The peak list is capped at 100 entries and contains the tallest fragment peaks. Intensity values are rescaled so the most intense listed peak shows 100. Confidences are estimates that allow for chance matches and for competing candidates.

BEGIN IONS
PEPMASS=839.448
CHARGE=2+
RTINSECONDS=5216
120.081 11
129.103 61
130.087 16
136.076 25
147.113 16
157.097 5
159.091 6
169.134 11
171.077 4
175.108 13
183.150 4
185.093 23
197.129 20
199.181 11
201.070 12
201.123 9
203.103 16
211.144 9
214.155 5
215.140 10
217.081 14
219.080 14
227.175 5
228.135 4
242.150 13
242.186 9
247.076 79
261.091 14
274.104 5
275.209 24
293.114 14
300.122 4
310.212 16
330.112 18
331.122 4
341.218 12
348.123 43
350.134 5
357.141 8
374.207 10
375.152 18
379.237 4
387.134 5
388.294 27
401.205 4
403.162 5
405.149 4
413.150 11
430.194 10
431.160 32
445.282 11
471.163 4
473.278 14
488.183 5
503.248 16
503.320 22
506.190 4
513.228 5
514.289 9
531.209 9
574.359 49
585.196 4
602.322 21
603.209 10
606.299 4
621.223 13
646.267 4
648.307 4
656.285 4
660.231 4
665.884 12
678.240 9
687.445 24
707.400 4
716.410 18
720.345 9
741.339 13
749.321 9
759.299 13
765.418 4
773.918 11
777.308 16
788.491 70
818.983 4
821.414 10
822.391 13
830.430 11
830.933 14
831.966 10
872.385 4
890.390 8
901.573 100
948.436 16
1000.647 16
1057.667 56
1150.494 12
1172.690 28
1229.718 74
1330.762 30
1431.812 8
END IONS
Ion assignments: 147.113 = y1 +K, 275.209 = y2 +K, 388.294 = y3 +L, 503.320 = y4 +D, 574.359 = y5 +A, 687.445 = y6 +I, 788.491 = y7 +T, 901.573 = y8 +I, 1000.647 = y9 +V, 1057.667 = y10 +G, 1172.690 = y11 +D, 1229.718 = y12 +G, 1330.762 = y13 +T, 665.884 = y13++, 1431.812 = y14 +T, 716.410 = y14++, 773.918 = y15++ +D, 247.076 = b2 +MD, 348.123 = b3 +T, 506.190 = b5 +TG, 621.223 = b6 +D, 678.240 = b7 +G, 777.308 = b8 +V, 890.390 = b9 +I, 129.103 = y1-H2O, 130.087 = y1-NH3, 707.400 = y14-H2O++, 330.112 = b3-H2O, 431.160 = b4-H2O, 488.183 = b5-H2O, 603.209 = b6-H2O, 660.231 = b7-H2O, 759.299 = b8-H2O, 872.385 = b9-H2O, 219.080 = a2, 749.321 = a8, 830.430 = precursor-H2O++, 830.933 = precursor-NH3++, 157.097 = internal GV, 175.108 = internal TT-CO, 185.093 = internal TT-H2O, 197.129 = internal IT-H2O, 203.103 = internal TT, 215.140 = internal IT, 217.081 = internal DT, 242.186 = internal LK, 274.104 = internal TGD, 375.152 = internal DTTG, 401.205 = internal TIAD
Proposed sequence: MDTTGDGVITIADLKK [0.99]
Modified residues: none; Elemental formula: C71H124N18O26S; Monoisotopic mass: 1676.8655 Da; Share of listed intensity explained: 71%; Bonds covered: 15 of 15; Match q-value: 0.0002; Precursor neutral mass: 1676.881 Da

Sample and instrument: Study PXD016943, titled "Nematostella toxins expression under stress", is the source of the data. The analysed material came from Nematostella vectensis. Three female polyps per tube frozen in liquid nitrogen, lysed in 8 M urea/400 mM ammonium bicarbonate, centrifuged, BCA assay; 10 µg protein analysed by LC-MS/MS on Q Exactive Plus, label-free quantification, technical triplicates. Conditions of this sample: material: whole polyps (3 females pooled); strain: North Carolina population; treatment: control (20 °C, normal conditions). Protease for the digest: trypsin. Spectra were acquired by HCD fragmentation.